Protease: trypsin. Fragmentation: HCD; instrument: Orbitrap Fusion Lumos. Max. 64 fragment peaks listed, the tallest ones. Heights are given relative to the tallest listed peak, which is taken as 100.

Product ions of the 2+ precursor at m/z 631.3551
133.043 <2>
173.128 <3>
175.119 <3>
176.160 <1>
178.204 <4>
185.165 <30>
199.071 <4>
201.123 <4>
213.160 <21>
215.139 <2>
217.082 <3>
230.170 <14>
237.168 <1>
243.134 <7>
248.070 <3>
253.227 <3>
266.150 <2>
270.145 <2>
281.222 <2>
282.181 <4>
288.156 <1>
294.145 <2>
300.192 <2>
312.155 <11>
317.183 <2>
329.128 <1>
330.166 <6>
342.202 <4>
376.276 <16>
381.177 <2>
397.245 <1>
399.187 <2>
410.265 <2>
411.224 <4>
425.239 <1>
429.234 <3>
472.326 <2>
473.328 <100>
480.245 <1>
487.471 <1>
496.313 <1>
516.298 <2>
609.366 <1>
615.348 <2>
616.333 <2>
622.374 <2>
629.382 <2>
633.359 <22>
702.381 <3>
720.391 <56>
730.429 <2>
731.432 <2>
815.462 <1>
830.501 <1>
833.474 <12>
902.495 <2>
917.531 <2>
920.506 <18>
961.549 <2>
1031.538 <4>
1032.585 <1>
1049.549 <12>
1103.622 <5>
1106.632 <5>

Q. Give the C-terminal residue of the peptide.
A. K (lysine).

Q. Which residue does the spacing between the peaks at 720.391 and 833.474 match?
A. A gap of 113.083 fits leucine or isoleucine (L/I), residue mass 113.084.

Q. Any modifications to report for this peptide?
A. Yes; carbamidomethylation on C7 and a TMT 6/10/11-plex tag on K9.

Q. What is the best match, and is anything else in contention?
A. VLESLSC(+57.02)PK(+229.16)
Confidence: 0.99

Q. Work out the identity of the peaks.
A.
133.043	imm(C(cam))
173.128	internal SL-CO
185.165	a2
199.071	internal ES-H2O
201.123	internal SL
213.160	b2
215.139	internal LE-CO
217.082	internal ES
230.170	tag ion
243.134	internal LE
248.070	internal SC(+57.02)
270.145	internal SLS-H2O
288.156	internal SLS
312.155	internal LES-H2O
330.166	internal LES
342.202	b3
376.276	y1
411.224	b4-H2O
429.234	b4
473.328	y2
615.348	y3-H2O
616.333	y3-NH3
633.359	y3
702.381	y4-H2O
720.391	y4
815.462	y5-H2O
833.474	y5
902.495	y6-H2O
920.506	y6
1031.538	y7-H2O
1049.549	y7

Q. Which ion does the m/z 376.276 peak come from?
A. Ion: y1. m/z: 376.276. Corresponds to the last residue (K), charge 1+.